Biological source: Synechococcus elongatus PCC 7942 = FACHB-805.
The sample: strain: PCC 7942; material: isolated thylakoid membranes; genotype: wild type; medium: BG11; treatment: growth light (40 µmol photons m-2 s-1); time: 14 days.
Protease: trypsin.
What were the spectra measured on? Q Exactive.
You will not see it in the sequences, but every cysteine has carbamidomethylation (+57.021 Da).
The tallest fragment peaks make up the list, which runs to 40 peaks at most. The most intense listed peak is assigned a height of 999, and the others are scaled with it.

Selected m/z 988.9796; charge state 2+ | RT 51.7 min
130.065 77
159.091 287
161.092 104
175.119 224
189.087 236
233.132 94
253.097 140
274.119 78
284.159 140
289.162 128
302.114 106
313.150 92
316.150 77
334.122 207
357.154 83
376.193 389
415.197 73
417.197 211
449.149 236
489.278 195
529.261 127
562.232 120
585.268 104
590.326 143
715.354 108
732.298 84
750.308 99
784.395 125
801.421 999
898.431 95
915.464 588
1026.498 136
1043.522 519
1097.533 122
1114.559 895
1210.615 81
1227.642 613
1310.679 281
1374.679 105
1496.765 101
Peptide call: TSIDWM(ox)IAQNPNTLSNR
Probability correct: 99%
Modifications: oxidation on M6 | Elemental formula: C83H133N25O29S | Calculated monoisotopic mass: 1975.9422 Da | Precursor error: +1.2 ppm | Explained intensity: 93% | Backbone bonds with an ion: 13 of 16 | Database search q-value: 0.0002 | Measured neutral mass: 1975.945 Da | Order not shown by the fragments: T1-S2, I3-D4, P11-N12
Ion assignments:
801.421,y7
1114.559,y10
1227.642,y11
915.464,y8
1043.522,y9
376.193,y3
159.091,immonium W
1310.679,y12-CH4SO
189.087,b2
449.149,internal-DWM(ox)
175.119,y1
417.197,b4
334.122,internal-WM(ox)
489.278,y4
590.326,y5
284.159,b3-H2O
1026.498,y9-NH3
289.162,y2
784.395,y7-NH3
1097.533,y10-NH3
562.232,internal-IDWM(ox)
302.114,internal-DW
1374.679,y12
161.092,a2
585.268,b5-H2O
1496.765,y13-CH4SO
750.308,b6
898.431,y8-NH3
313.150,internal-PNT
732.298,b6-H2O
1210.615,y11-NH3
274.119,internal-DW-CO
316.150,internal-SID
415.197,internal-IDW